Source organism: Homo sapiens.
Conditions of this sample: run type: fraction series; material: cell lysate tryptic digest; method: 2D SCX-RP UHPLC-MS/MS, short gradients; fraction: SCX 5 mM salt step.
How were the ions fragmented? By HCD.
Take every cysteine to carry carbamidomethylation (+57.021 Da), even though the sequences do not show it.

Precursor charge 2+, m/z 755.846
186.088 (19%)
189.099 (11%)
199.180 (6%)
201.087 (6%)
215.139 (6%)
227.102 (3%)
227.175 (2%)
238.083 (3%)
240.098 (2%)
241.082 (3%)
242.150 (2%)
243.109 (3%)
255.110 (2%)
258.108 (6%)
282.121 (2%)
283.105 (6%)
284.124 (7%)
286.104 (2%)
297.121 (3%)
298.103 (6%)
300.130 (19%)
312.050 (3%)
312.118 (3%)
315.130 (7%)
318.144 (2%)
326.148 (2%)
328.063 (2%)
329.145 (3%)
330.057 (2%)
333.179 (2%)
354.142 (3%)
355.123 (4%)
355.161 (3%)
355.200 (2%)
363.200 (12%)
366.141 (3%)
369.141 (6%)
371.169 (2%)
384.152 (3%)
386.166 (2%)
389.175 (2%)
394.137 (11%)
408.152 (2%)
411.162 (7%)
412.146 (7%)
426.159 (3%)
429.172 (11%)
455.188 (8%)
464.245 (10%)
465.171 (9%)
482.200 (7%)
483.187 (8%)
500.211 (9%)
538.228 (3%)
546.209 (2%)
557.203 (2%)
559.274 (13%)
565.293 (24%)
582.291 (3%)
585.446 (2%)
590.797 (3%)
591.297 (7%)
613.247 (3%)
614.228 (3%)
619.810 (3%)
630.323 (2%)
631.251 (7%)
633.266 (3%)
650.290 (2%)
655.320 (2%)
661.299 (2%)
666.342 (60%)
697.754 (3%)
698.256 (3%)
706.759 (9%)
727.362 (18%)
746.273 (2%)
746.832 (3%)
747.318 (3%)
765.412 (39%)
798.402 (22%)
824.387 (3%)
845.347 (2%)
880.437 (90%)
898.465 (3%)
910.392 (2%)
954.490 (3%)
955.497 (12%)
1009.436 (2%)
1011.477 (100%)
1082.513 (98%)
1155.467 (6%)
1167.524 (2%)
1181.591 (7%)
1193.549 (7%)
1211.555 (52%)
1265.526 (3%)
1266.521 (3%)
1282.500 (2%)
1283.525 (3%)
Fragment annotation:
m/z 1011.477: y9
m/z 1082.513: y10
m/z 880.437: y8
m/z 666.342: y6
m/z 1211.555: y11
m/z 765.412: y7
m/z 565.293: y5
m/z 186.088: internal GQ
m/z 300.130: b4
m/z 363.200: y3
m/z 429.172: b5
m/z 464.245: y4
m/z 500.211: b6
m/z 483.187: b6-NH3
m/z 315.130: internal GQE
m/z 412.146: b5-NH3
m/z 631.251: b7
m/z 1193.549: y11-H2O
m/z 411.162: b5-H2O
m/z 482.200: b6-H2O
m/z 201.087: internal EA
m/z 283.105: b4-NH3
m/z 258.108: internal QE
m/z 243.109: internal GGQ
m/z 329.145: internal QEA
m/z 614.228: b7-NH3
m/z 297.121: internal GQE-H2O
m/z 746.832: p-H2O++
m/z 661.299: y12-H2O++
m/z 282.121: b4-H2O
m/z 746.273: b8
m/z 240.098: internal QE-H2O
m/z 845.347: b9
m/z 386.166: internal GQEA
Peptide call: GGGQEAMDVTTTSTR (confident)
Formula: C58H99N19O26S
Share of listed intensity explained: 69%
Bonds covered: 9 of 14
Precursor neutral mass: 1509.677 Da
Stretches of unproven order: G1-Q4, S13-R15